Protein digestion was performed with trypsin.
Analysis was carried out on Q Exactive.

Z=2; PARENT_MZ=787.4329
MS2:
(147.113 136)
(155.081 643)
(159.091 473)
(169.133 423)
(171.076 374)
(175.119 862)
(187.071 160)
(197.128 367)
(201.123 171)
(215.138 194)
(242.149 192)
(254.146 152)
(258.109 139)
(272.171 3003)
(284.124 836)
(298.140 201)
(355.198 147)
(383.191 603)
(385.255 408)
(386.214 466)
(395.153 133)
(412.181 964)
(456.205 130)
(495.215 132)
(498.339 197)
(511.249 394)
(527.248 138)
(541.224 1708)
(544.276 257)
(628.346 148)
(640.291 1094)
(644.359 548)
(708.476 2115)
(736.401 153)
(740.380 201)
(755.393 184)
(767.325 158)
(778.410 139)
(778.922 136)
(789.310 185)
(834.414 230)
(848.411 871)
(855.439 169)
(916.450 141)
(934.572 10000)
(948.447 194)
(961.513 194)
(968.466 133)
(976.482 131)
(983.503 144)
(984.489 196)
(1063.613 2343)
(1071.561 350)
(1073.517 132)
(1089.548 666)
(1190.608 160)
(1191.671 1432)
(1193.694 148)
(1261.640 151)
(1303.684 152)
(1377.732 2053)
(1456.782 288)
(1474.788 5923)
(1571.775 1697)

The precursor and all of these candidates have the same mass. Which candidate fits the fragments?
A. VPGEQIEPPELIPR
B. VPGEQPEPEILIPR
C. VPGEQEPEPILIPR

VPGEQEPEPILIPR, option C. The matched b and y ions number 12 for A, 13 for B and 15 for C.

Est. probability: 0.99
Ions assigned:
ion	m/z
y1	175.119
y2	272.171
y3	385.255
y4	498.339
y6	708.476
y8	934.572
y9	1063.613
y10	1191.671
y12	1377.732
y13	1474.788
b2	197.128
b3	254.146
b4	383.191
b5	511.249
b6	640.291
y11-NH3	1303.684
y13-H2O	1456.782
a2	169.133
a4	355.198
precursor-NH3^2	778.922
PG internal	155.081
GE internal	187.071
EQ internal	258.109
PGE internal	284.124
PGEQ internal	412.181
PGEQE internal	541.224